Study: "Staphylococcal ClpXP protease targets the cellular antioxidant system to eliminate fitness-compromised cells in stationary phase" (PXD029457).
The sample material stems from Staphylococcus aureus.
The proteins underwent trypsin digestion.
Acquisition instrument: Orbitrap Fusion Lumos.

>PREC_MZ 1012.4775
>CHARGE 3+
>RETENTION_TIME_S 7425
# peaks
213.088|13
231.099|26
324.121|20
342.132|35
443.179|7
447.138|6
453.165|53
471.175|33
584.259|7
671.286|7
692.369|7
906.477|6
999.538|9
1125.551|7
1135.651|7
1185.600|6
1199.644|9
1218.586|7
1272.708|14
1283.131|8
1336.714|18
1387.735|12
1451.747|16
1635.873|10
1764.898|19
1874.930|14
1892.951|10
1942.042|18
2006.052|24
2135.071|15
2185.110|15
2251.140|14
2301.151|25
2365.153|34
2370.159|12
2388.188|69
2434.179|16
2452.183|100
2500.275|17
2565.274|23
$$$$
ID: [Gln->pyro-Glu]-QETELSDDELQEAIDHSLGHLAEM[Oxidation]VVK
Estimated confidence: very high, 99%
Modified residues: cyclisation to pyroglutamate on the N-terminus and oxidation on M24
Formula: C128H203N33O50S
Explained intensity: 90%
Cleavages seen: 15 of 26
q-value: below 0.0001
From protein: Trigger factor (tig, P66934)
Location: 129-155
Neutral mass: 3034.411 Da
What each peak is: 213.088 a2 | 231.099 int. ET | 324.121 b3-H2O | 342.132 b3 | 443.179 a4 | 447.138 int. SDDE | 453.165 b4-H2O | 471.175 b4 | 584.259 b5 | 671.286 b6 | 692.369 y6 | 999.538 y9 | 1125.551 y20 2+ | 1135.651 y11-CH4SO | 1199.644 y11 | 1272.708 y12-CH4SO | 1283.131 y23 2+ | 1336.714 y12 | 1387.735 y13-CH4SO | 1451.747 y13 | 1635.873 y15 | 1764.898 y16 | 1874.930 y17-H2O | 1892.951 y17 | 1942.042 y18-CH4SO | 2006.052 y18 | 2135.071 y19 | 2301.151 y21-CH4SO | 2365.153 y21 | 2388.188 y22-CH4SO | 2434.179 y22-H2O | 2452.183 y22 | 2565.274 y23